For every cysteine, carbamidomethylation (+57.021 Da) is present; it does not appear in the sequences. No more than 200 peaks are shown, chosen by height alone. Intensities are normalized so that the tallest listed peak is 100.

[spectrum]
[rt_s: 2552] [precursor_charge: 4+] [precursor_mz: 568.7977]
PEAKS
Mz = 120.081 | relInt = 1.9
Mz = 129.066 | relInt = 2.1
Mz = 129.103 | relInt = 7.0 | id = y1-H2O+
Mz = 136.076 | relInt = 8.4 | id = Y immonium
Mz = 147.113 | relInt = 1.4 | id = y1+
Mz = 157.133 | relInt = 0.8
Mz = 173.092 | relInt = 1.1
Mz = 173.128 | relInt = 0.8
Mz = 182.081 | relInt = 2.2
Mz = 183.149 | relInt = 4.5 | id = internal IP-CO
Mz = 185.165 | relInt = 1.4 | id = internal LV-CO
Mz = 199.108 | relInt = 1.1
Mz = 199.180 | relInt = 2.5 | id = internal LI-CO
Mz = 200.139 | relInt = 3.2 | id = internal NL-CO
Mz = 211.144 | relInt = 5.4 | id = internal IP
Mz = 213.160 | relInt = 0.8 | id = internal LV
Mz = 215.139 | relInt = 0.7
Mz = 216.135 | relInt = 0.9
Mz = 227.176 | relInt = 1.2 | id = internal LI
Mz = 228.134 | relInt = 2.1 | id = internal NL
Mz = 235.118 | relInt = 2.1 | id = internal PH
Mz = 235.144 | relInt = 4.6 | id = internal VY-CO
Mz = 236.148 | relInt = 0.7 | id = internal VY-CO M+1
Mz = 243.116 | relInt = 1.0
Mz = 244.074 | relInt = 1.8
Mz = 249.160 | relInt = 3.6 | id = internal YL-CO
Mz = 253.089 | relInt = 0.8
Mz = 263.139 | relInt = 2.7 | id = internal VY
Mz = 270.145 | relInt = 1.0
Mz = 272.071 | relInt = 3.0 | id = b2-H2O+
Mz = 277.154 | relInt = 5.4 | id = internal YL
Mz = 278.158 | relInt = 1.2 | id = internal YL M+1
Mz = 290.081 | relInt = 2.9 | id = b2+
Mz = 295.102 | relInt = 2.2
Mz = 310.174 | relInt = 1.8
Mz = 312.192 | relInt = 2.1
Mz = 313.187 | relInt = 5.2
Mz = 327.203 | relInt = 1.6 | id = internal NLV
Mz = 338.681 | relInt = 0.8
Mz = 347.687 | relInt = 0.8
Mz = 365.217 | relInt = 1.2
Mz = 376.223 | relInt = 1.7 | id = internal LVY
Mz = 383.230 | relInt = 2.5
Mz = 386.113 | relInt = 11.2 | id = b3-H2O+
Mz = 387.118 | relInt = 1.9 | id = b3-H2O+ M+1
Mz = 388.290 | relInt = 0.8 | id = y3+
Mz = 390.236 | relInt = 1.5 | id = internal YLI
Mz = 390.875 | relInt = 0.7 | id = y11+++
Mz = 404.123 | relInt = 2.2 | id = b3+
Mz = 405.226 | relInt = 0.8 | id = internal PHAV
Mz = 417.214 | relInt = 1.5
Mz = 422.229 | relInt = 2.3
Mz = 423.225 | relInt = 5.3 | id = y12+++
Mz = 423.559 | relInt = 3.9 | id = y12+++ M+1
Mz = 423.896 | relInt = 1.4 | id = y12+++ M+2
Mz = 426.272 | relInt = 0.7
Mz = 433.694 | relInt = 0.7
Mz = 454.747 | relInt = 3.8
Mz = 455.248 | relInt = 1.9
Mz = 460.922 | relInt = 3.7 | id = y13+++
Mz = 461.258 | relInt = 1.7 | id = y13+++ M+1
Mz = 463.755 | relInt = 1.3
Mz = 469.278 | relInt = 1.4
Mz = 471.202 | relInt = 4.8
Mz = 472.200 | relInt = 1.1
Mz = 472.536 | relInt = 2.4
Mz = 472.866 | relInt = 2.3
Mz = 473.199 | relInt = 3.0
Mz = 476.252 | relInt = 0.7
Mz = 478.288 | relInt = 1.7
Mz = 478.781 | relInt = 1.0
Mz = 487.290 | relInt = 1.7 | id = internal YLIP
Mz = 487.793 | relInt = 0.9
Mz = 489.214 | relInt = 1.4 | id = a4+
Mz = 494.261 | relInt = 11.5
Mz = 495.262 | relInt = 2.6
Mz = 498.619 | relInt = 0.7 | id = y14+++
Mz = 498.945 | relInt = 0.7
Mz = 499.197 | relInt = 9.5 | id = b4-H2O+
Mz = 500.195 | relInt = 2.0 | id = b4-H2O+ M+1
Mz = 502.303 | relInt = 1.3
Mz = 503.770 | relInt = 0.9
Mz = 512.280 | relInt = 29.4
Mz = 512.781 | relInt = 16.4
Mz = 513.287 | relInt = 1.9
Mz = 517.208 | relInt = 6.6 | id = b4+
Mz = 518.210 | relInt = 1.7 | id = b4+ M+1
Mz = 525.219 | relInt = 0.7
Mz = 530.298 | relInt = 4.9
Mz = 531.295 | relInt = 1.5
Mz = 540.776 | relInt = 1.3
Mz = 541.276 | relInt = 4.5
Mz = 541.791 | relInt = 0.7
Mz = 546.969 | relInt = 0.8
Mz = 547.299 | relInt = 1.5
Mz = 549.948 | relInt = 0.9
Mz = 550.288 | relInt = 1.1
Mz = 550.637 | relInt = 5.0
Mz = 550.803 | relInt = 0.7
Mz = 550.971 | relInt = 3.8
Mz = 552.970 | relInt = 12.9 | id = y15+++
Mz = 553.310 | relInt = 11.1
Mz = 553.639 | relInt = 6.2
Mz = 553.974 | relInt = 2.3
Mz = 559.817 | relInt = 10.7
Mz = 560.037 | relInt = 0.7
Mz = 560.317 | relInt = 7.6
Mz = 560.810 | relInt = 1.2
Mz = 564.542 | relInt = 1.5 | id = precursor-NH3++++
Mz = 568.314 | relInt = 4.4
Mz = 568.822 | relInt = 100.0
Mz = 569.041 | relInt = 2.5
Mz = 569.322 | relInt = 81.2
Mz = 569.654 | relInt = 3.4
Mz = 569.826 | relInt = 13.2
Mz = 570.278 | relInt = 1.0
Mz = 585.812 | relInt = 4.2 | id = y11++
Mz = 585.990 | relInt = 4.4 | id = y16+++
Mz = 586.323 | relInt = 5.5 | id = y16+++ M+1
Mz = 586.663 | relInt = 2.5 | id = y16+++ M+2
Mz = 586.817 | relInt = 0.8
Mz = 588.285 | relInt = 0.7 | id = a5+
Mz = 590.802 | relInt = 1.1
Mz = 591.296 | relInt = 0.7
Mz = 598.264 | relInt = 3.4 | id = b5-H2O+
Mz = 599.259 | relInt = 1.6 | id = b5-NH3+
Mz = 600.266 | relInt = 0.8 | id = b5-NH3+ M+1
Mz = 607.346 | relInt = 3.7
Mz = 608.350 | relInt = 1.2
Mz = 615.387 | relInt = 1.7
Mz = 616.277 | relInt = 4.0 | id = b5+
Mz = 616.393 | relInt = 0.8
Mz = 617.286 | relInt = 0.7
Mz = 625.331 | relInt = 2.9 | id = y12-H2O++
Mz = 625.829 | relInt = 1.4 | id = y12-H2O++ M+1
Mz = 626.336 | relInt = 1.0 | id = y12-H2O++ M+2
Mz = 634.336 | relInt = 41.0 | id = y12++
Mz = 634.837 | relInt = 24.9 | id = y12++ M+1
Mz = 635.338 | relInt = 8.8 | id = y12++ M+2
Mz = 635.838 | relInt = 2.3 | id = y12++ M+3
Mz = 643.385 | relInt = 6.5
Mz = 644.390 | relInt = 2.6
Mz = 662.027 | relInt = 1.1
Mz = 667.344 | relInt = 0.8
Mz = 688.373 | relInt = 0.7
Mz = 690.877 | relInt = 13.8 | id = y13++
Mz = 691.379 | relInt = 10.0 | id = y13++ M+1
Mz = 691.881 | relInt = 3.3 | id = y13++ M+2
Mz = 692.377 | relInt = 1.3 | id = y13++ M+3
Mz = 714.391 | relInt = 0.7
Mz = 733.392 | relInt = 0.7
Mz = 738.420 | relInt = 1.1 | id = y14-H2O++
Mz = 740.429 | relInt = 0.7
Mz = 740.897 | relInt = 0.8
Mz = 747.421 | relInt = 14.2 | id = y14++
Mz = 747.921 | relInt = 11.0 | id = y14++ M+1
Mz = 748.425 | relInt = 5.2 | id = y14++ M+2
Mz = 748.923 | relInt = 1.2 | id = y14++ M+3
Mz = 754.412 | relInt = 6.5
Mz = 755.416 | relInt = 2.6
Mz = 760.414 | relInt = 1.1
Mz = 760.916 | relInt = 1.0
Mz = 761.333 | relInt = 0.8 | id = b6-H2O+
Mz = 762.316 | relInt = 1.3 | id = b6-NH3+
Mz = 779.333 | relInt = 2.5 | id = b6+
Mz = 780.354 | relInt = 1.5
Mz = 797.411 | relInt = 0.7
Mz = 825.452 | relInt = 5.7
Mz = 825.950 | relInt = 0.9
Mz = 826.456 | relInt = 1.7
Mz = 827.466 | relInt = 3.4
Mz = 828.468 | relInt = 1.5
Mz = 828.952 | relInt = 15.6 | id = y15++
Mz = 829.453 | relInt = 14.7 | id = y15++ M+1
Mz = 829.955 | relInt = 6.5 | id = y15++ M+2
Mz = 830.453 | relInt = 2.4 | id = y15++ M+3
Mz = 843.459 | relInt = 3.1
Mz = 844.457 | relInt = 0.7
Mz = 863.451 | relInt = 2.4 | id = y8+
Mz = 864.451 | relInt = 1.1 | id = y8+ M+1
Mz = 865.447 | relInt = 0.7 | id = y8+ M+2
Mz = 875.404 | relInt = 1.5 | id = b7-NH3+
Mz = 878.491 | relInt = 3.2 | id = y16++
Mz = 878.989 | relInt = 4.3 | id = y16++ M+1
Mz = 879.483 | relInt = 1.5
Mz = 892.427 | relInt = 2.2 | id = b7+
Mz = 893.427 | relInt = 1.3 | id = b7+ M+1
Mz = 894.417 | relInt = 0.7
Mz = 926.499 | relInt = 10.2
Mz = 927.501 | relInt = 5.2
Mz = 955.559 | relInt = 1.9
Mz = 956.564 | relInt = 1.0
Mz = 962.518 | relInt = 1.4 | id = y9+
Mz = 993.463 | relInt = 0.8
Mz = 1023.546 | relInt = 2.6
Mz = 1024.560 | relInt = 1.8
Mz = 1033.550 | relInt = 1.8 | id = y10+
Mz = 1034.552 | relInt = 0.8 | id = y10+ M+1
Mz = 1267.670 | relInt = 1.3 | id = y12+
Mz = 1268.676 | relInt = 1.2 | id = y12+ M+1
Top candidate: ECNLVYLIPHAVGSSEDLKK
Confidence: 0.99
Molecular formula: C100H162N26O32S | Monoisotopic mass: 2271.1569 Da | Intensity explained: 44% | Measured neutral mass: 2271.162 Da | Order taken from the database: E1-C2, G13-D17, L18-K19

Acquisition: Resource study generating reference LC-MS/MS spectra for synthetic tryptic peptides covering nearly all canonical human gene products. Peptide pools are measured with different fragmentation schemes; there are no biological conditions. Sample details: run type: standard. Fragmentation: HCD. No biological sample was used; the peptides were synthesised.